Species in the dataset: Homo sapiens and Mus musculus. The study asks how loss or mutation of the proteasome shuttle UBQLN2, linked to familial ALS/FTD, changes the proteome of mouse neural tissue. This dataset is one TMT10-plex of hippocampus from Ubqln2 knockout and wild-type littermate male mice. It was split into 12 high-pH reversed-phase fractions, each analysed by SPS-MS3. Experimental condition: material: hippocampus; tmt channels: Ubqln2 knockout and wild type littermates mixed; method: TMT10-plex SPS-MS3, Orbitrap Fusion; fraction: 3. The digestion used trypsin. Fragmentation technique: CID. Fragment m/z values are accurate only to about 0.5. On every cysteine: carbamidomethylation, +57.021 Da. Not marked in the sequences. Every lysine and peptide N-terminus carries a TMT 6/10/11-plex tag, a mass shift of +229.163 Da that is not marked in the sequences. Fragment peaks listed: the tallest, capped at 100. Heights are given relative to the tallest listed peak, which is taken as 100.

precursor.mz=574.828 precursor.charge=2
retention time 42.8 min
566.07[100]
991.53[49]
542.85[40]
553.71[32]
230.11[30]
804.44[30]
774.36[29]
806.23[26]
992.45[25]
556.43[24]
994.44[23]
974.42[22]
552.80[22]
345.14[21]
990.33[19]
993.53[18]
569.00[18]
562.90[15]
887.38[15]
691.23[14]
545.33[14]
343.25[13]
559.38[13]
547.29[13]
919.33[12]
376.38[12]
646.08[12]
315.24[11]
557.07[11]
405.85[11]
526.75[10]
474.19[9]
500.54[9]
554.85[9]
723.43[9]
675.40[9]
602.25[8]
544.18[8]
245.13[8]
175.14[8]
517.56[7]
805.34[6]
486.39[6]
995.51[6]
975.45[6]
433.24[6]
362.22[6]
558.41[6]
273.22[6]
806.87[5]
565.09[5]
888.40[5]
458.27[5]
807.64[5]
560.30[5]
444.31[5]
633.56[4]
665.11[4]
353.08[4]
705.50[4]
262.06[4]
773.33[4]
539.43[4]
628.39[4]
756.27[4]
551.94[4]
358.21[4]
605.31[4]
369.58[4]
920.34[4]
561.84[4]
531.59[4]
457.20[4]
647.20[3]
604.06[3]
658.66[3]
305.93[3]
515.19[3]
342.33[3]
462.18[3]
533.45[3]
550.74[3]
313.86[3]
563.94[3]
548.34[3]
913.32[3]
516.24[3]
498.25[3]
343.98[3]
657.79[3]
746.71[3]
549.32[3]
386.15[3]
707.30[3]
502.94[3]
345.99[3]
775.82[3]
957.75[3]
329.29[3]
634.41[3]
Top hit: DLSTQLSR (firm, 99%)
PTMs: only the fixed ones; Chemical formula: C45[13C]4H86N13[15N]O17; Calculated monoisotopic mass: 1147.6400 Da; Explained intensity: 29%; Backbone bonds with an ion: 6 of 7; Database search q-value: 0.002; Residues whose order the peaks leave open: T4-Q5
Peak labels:
175.14,y1
262.06,y2
345.14,b1
358.21,y3-NH3
458.27,b2
545.33,b3
566.07,p-H2O^2+
628.39,b4-H2O
691.23,y6
756.27,b5-H2O
774.36,b5
804.44,y7
805.34,y7 13C
887.38,b6
888.40,b6 13C
974.42,b7
975.45,b7 13C